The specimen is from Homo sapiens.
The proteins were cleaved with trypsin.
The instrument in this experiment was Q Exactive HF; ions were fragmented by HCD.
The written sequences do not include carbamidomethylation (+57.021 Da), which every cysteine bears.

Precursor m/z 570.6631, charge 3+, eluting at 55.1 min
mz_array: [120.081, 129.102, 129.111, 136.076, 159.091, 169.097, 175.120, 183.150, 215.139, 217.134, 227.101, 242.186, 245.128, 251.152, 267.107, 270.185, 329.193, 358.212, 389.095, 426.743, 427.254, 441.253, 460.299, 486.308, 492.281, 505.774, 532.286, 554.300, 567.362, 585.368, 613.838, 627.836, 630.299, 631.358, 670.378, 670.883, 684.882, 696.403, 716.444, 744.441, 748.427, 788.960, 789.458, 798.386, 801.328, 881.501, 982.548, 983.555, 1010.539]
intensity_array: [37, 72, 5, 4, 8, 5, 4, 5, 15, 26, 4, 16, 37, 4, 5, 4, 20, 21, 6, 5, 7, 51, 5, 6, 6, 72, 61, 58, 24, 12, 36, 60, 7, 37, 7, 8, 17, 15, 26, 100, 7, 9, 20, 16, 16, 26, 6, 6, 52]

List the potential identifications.
RLFDVLHEPFLKVP (0.99)

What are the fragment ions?
imm. F 120.08
a1 129.11
y2 215.14
int(PF-CO) 217.13
int(EP) 227.10
int(LK) 242.19
int(PF) 245.13
int(LH) 251.15
int(HE) 267.11
int(PFL) 358.21
b7++ 441.25
int(PFLK) 486.31
b8++ 505.77
b4 532.29
b9++ 554.30
b10++ 627.84
b5 631.36
a6 716.44
b6 744.44
b12++ 748.43
b13-H2O++ 788.96
b7 881.50
a8 982.55
a8 13C 983.56
b8 1010.54

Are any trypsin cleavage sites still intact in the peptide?
Yes; the enzyme missed 2, after R1 and K12.

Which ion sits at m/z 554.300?
Peak at m/z 554.300, assigned b9++: the first 9 residues (RLFDVLHEP), charge 2+.

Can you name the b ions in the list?
b4, b5, b6, b7, b8, b9, b10 and b12.